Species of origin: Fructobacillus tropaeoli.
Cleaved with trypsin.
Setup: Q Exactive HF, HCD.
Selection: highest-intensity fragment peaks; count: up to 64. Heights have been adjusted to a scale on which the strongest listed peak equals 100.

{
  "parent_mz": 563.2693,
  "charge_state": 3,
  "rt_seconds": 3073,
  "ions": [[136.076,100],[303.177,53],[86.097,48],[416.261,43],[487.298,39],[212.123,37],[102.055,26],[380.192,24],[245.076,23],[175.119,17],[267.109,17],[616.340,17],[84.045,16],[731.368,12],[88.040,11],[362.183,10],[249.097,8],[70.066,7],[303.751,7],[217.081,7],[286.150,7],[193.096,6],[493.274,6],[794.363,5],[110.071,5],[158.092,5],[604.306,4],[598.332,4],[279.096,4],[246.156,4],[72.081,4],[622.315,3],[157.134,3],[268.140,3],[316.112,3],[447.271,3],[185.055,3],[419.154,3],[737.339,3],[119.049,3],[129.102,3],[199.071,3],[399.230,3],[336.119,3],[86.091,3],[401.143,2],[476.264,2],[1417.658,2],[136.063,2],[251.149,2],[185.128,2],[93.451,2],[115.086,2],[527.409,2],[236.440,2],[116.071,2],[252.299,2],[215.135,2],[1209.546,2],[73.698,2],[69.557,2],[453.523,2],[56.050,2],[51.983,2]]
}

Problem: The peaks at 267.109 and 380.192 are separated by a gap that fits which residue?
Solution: The two peaks differ by 113.083; this matches leucine or isoleucine (L/I), residue mass 113.084.

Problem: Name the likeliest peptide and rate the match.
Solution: EHLIEDGYDEALGAR - very strong, 99%

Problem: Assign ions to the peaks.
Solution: 84.045 is immonium E-H2O, 86.097 is immonium L/I, 88.040 is immonium D, 102.055 is a(1), 110.071 is immonium H, 136.076 is immonium Y, 157.134 is internal AL-CO, 158.092 is y(1)-NH3, 175.119 is y(1), 185.128 is internal AL, 217.081 is internal ED-CO, 245.076 is internal ED, 246.156 is y(2), 249.097 is b(2)-H2O, 251.149 is internal HL, 267.109 is b(2), 279.096 is internal YD, 286.150 is y(3)-NH3, 303.177 is y(3), 316.112 is internal DEA, 336.119 is internal DGY, 362.183 is b(3)-H2O, 380.192 is b(3), 399.230 is y(4)-NH3, 416.261 is y(4), 487.298 is y(5), 493.274 is b(4), 598.332 is y(6)-H2O, 604.306 is b(5)-H2O, 616.340 is y(6), 622.315 is b(5), 731.368 is y(7), 737.339 is b(6), 794.363 is b(7)

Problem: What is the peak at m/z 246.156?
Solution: m/z 246.156 is due to y(2), that is, the last 2 residues (AR), charge 1+.